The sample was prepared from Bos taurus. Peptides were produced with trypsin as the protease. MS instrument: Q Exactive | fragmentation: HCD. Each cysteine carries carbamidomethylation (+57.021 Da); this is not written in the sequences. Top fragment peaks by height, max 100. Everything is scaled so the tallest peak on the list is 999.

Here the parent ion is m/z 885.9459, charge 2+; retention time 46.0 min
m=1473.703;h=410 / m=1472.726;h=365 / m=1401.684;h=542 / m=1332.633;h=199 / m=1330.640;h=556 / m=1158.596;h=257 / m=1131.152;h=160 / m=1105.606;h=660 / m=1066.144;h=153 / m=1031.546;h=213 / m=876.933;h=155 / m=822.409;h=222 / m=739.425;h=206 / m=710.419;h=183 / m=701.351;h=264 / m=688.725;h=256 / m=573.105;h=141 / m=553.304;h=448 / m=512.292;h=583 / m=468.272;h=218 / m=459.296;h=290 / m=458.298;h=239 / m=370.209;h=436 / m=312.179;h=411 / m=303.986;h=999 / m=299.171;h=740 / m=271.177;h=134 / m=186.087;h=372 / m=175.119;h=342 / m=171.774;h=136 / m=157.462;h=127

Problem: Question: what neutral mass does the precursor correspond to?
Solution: With 1.00728 as the proton mass, (m/z − 1.00728) × 2 = 1769.877 Da.

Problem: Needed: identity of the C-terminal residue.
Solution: Residue: arginine (R).

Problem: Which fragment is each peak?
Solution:
175.12: y1
312.18: y2
512.29: y4
739.43: y6
1158.60: y9
1330.64: y11
1401.68: y12
701.35: y12++
1472.73: y13
186.09: b2
299.17: b3
370.21: b4
271.18: a3
876.93: prec-H2O++

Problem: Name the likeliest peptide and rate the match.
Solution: NALAAGDQYQNITVHR
Posterior probability: 99%